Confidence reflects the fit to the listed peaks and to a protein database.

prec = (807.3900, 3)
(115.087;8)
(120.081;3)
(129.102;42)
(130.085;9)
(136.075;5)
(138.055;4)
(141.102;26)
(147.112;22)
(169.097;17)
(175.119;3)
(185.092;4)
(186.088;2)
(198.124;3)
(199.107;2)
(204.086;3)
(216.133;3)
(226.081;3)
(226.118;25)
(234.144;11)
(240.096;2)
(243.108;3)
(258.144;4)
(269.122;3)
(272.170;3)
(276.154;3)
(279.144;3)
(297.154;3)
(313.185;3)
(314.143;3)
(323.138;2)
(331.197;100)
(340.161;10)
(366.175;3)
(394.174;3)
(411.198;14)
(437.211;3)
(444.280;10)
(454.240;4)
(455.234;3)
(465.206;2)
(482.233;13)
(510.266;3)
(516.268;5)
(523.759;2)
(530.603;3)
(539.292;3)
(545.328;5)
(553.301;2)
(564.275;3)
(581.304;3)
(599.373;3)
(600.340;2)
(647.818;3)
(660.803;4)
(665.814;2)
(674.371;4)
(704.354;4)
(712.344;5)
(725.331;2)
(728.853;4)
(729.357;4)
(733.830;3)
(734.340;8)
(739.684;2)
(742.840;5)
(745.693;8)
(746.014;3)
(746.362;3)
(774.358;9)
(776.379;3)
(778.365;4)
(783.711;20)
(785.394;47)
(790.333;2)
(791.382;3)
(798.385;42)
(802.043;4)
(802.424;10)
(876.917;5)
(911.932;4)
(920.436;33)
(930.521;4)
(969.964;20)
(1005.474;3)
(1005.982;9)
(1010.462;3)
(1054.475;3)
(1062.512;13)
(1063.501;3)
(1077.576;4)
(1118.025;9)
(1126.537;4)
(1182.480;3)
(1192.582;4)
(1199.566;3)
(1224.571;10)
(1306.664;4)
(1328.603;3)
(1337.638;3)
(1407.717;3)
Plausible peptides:
1. APQNAVSSEETNDFKQETLPSK	99%
Formula: C102H162N28O40
Theoretical neutral mass: 2419.1503 Da
Mass error: -0.9 ppm
Explained intensity: 70%
Protein: Osteopontin (SPP1, P10451)
Protein positions: 56-77
Precursor neutral mass: 2419.148 Da
Order taken from the database: S8-E10, N12-D13
Assignments:
- 331.197: y3
- 785.394: y7-NH3
- 129.102: y1-H2O
- 920.436: y16 2+
- 141.102: a2
- 226.118: int. PQ
- 147.112: y1
- 969.964: y17 2+
- 783.711: y21 3+
- 169.097: b2
- 411.198: b4
- 482.233: b5
- 1062.512: y19 2+
- 234.144: y2
- 340.161: int. PQN
- 444.280: y4
- 802.424: y7
- 130.085: y1-NH3
- 1118.025: y20-NH3 2+
- 545.328: y5
- 876.917: y15 2+
- 930.521: y8
- 674.371: y6
- 704.354: y12 2+
- 185.092: int. PS
- 1306.664: y11
- 911.932: y16-NH3 2+
- 454.240: a5
- 1077.576: y9
- 258.144: int. AVS
- 1126.537: y20 2+
- 314.143: int. QNA
- 539.292: y9 2+
- 1005.474: y18 2+
- 216.133: y2-H2O
- 1407.717: y12
- 510.266: int. PQNAV
- 120.081: imm. F
- 198.124: int. PQ-CO
- 313.185: y3-H2O
- 297.154: b3
- 564.275: b6-NH3
- 394.174: b4-NH3
- 243.108: int. QN
- 581.304: b6
- 279.144: b3-H2O
- 465.206: b5-NH3
- 186.088: int. NA

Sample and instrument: Origin (species): Homo sapiens. Sample conditions: material: urine; clinical group: healthy; extract: protein fraction (ultrafiltration retentate, digested); fraction: fraction 6; method: LC-MS/MS, Q Exactive. How were the ions fragmented? By HCD.